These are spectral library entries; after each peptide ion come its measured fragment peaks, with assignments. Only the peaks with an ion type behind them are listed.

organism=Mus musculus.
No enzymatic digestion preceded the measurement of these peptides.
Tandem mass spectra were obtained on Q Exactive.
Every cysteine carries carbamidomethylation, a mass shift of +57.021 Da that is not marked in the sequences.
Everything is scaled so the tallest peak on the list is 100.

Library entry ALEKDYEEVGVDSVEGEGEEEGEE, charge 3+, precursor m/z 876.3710
- 102.055, 38 E immonium
- 129.102, 46 VG-CO internal
- 130.050, 40 y1-H2O
- 136.075, 9 Y immonium
- 148.060, 100 y1
- 157.097, 12 VG internal
- 157.133, 16 a2
- 159.076, 14 EG-CO internal
- 185.128, 12 b2
- 187.071, 66 EG internal
- 187.106, 9 SV internal
- 201.123, 7 EV-CO internal
- 203.066, 6 DS internal
- 229.118, 10 EV internal
- 240.133, 9 EK-H2O internal
- 244.092, 8 GEG internal
- 244.129, 16 KD internal
- 258.144, 6 EK internal
- 259.092, 48 y2-H2O
- 272.123, 12 GVD internal
- 277.101, 6 y2
- 293.113, 5 YE internal
- 314.170, 15 b3
- 316.113, 41 y3-H2O
- 334.123, 11 y3
- 359.155, 10 GVDS internal
- 371.190, 9 VGVD internal
- 445.154, 17 y4-H2O
- 463.163, 7 y4
- 557.292, 12 b5
- 702.350, 7 b6-H2O
- 709.326, 9 b13-H2O 2+
- 720.354, 10 b6
- 849.394, 29 b7
- 946.322, 11 y9-H2O
- 960.427, 12 b8-H2O
- 964.326, 15 y9
- 978.438, 76 b8
- 1059.494, 6 b9-H2O
- 1077.507, 61 b9
- 1093.375, 7 y10
- 1134.527, 81 b10
- 1233.589, 12 b11
ID confidence: 99%